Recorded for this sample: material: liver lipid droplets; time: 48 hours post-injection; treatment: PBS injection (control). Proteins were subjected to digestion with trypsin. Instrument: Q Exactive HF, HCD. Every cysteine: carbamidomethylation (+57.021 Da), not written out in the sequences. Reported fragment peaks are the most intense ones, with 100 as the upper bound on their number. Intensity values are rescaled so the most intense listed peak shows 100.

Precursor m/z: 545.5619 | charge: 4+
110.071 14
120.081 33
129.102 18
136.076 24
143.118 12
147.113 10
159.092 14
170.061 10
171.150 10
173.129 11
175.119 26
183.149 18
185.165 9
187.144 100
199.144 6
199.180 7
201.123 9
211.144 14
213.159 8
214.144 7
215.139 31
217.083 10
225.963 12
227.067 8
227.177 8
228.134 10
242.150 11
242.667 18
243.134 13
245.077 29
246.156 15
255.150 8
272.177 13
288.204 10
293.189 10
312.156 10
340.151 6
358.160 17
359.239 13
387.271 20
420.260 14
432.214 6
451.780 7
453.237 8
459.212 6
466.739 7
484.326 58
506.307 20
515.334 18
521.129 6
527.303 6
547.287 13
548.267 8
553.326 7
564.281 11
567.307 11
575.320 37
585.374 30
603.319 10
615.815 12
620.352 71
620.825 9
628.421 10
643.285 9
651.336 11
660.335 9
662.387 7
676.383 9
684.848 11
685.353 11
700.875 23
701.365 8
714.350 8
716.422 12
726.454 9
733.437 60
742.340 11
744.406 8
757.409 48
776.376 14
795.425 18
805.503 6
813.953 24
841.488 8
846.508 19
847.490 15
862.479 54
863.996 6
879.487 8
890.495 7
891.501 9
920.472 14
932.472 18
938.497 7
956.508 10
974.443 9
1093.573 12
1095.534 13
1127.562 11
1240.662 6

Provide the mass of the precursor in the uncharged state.
2178.218 Da, from (m/z − 1.00728) × 4.

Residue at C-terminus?
Arginine (R).

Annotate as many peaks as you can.
175.119 is y1, 288.204 is y2, 387.271 is y3, 484.326 is y4, 242.667 is y4^2, 726.454 is y6, 841.488 is y7, 956.508 is y8, 1093.573 is y9, 547.287 is y9^2, 615.815 is y10^2, 651.336 is y11^2, 700.875 is y12^2, 757.409 is y13^2, 813.953 is y14^2, 862.479 is y15^2, 575.320 is y15^3, 215.139 is b2, 553.326 is b6, 938.497 is y8-18, 187.144 is a2, 242.150 is LAG internal, 110.071 is imm(H)

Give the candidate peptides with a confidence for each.
1) TLAGLPLLVAHHDDEIPVLR (prob. 0.99)
Further peaks fit a co-eluting peptide: EDILNFLAR (2+), giving 245.077 is b2, 246.156 is y2, 358.160 is b3, 359.239 is y3, 506.307 is y4, 620.352 is y5, 733.437 is y6